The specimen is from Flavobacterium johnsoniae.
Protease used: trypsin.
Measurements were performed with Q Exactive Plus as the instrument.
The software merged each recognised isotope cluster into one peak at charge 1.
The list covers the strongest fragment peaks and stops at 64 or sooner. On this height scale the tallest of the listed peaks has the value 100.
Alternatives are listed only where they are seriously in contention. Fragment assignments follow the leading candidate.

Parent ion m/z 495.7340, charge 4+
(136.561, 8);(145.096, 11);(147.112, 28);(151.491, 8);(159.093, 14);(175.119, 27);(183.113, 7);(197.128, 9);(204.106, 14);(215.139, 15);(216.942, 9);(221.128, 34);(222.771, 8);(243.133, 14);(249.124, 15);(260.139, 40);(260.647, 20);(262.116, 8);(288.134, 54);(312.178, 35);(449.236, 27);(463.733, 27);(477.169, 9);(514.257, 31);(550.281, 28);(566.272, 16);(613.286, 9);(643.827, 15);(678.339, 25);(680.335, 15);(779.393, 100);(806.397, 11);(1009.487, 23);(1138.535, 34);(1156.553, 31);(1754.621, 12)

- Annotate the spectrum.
  779.39: y6; 288.13: b2; 260.14: a2; 312.18: y2; 221.13: int. TF-CO; 1138.54: y9-H2O; 1156.55: y9; 514.26: y8++; 550.28: y4; 175.12: y1; 463.73: y7++; 449.24: y3; 678.34: y5; 1009.49: y8-H2O; 249.12: int. TF; 159.09: imm W

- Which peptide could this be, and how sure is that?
  - TWFNQFETFTQTHHR, 99%

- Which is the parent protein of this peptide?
  Alpha-amlyase (BKM63_07970, A0A1J7BVZ2), residues 259 to 273 (shared; other genes: 1).

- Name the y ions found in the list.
  y1, y2, y3, y4, y5, y6, y7, y8 and y9.

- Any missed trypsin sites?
  No.